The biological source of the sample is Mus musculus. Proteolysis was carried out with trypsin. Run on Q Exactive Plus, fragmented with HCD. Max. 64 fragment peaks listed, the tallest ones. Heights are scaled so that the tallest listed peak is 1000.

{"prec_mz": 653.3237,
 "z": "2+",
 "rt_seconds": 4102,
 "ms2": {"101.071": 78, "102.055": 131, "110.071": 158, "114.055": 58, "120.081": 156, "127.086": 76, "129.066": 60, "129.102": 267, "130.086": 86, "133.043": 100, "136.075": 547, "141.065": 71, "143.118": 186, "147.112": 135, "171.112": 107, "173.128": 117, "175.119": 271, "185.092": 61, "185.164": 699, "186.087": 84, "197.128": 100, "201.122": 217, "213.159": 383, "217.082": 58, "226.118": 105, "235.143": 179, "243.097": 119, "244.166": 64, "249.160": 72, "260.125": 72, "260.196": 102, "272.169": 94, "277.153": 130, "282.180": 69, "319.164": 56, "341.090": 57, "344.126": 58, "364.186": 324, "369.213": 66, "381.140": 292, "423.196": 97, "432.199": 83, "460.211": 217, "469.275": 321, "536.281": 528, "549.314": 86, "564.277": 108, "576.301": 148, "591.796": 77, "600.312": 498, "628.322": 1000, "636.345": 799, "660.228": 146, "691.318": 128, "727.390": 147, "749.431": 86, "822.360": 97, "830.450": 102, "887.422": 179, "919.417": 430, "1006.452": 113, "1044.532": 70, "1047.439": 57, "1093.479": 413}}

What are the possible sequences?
{"VLSSPMDSNDLK": "99%"}

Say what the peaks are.
a2 (185.164), y8 (919.417), y10 (1093.479), b2 (213.159), y1-H2O (129.102), y8++ (460.211), y5 (576.301), PMDSND internal (660.228), y1 (147.112), y6 (691.318), y9 (1006.452), y2 (260.196), y7 (822.360), y1-NH3 (130.086), b3-H2O (282.180), b4-H2O (369.213), PMD internal (344.126)